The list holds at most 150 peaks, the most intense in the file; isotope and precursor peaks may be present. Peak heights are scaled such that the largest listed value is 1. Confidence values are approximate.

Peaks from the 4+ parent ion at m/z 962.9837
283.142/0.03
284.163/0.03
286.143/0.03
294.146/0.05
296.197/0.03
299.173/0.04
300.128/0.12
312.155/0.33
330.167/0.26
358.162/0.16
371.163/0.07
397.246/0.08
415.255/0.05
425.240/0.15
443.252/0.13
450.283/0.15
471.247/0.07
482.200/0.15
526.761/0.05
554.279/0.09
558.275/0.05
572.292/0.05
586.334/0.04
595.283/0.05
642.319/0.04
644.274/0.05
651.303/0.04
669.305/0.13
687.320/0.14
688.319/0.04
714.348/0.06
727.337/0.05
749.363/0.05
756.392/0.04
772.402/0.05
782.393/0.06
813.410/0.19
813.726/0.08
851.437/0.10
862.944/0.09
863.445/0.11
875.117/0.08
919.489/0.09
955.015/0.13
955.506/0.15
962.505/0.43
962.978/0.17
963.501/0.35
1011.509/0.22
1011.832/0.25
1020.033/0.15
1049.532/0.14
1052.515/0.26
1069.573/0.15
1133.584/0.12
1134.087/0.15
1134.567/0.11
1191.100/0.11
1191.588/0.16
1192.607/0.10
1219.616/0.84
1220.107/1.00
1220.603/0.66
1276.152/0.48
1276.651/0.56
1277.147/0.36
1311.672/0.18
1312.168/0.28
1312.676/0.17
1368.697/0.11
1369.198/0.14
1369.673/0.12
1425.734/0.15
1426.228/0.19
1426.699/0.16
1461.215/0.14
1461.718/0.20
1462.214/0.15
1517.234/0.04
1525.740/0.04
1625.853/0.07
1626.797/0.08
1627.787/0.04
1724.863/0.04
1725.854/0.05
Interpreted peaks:
y3+: 450.283
y8+: 1052.515
y8++: 526.761
y10++: 642.319
y12++: 749.363
y13++: 813.410
y14+: 1724.863
y14++: 862.944
y15++: 919.489
y16++: 955.015
y19++: 1133.584
y20++: 1191.100
y21++: 1219.616
y22++: 1276.152
y23++: 1311.672
y24++: 1368.697
y25++: 1425.734
y26++: 1461.215
b3+: 330.167
b4+: 443.252
b5+: 572.292
b6+: 687.320
b3-H2O+: 312.155
b4-H2O+: 425.240
b5-H2O+: 554.279
b6-H2O+: 669.305
b7-H2O+: 782.393
a4+: 415.255
p++++: 962.978
internal LGD: 286.143
internal NAL: 299.173
internal LED: 358.162
internal LLED: 471.247
b6+ isotope: 688.319
y14++ isotope: 863.445
y19++ isotope: 1134.087
y21++ isotope: 1220.107
y21++ 2nd isotope: 1220.603
y22++ isotope: 1276.651
y22++ 2nd isotope: 1277.147
y23++ isotope: 1312.168
y23++ 2nd isotope: 1312.676
y24++ isotope: 1369.198
y25++ isotope: 1426.228
y26++ isotope: 1461.718
y26++ 2nd isotope: 1462.214
y14+ isotope: 1725.854
Candidate peptides:
1) ESLLEDIQANNALGDEVEAIVKDVCKPNEFDKFR | confident
Mods: none
Molecular formula: C167H266N44O58S
Monoisotopic mass: 3847.8938 Da
Cleavages seen: 20 of 33
From protein: Protein Shroom2 (Shroom2, A2ALU4)
Species: Mus musculus
Measured neutral mass: 3847.906 Da
Residues the ladder does not order: E1-L3, I7-Q8, E16-E18, D23-V24, C25-K26, P27-D31, K32-R34

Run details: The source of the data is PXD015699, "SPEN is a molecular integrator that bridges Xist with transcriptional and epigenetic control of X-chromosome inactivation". Species sampled: Mus musculus. Conditions of this sample: material: nuclear extract; extract: GFP-trap immunoprecipitate. Digestion of the proteins employed trypsin. Data were collected with HCD fragmentation on Q Exactive HF-X.